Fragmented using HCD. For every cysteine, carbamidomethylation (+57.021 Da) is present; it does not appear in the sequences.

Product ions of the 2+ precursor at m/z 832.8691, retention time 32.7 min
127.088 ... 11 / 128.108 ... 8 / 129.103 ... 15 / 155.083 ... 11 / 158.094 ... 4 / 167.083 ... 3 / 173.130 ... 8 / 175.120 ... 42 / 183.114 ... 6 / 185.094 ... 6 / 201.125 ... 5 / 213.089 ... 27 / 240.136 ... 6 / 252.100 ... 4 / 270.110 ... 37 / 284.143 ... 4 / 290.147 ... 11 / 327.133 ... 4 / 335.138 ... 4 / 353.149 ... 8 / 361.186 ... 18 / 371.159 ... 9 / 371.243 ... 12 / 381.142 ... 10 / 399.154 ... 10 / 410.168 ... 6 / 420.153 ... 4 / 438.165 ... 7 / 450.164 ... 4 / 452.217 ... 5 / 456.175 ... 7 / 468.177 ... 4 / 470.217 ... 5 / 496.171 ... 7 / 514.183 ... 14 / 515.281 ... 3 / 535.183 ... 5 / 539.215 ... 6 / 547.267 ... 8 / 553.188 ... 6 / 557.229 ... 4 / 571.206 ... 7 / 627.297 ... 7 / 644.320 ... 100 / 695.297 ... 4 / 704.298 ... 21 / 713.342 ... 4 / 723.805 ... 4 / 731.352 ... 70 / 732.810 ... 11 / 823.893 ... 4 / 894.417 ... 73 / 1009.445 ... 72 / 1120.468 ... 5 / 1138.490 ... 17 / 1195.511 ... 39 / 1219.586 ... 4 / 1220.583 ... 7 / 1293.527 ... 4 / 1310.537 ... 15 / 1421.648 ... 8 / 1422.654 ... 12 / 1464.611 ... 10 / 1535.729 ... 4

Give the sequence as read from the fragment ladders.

The precursor has m/z 832.8691 and charge 2+, which gives a neutral mass of 1663.724 Da.

y ions: C-terminus first, starting mass water plus a proton (19.018):
y1 175.120: +156.102 = R
y2 290.147: +115.027 = D
y3 361.186: +71.039 = A
y4 547.267: +186.081 = W
y5 644.320: +97.053 = P
y6 731.352: +87.032 = S
y7 894.417: +163.065 = Y
y8 1009.445: +115.028 = D
y9 1138.490: +129.045 = E
y10 1195.511: +57.021 = G
y11 1310.537: +115.026 = D
y13 1464.611: +154.074 = a gap, perhaps G + P
Last y -> MH+ (whole peptide): 200.12 = a gap, perhaps L/I + S, or T + V

From these steps alone: <200.12><154.074>DGEDYSPWADR.

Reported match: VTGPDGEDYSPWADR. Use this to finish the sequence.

200.12 Da is VT, whose residues add up to 200.116.
154.074 Da is GP, whose residues add up to 154.074.
Total: 1663.711 Da calculated, 1663.724 Da from the precursor.

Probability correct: 99%
Fragment matches: int GP-28 127.088, int GP 155.083, y1-17 158.094, int SP-18 167.083, a2 173.130, y1 175.120, b2-18 183.114, int SP 185.094, b2 201.125, int PD 213.089, b3-18 240.136, int GPD 270.110, int PW 284.143, y2 290.147, int GPDG 327.133, y3 361.186, int TGPD 371.159, int PDGE 399.154, b5-18 452.217, int PDGED 514.183, y4 547.267, y5-17 627.297, y5 644.320, y12-18(2+) 695.297, y12(2+) 704.298, y6-18 713.342, y13-18(2+) 723.805, y6 731.352, y13(2+) 732.810, y7 894.417, y8 1009.445, y9-18 1120.468, y9 1138.490, y10 1195.511, y11 1310.537, y13 1464.611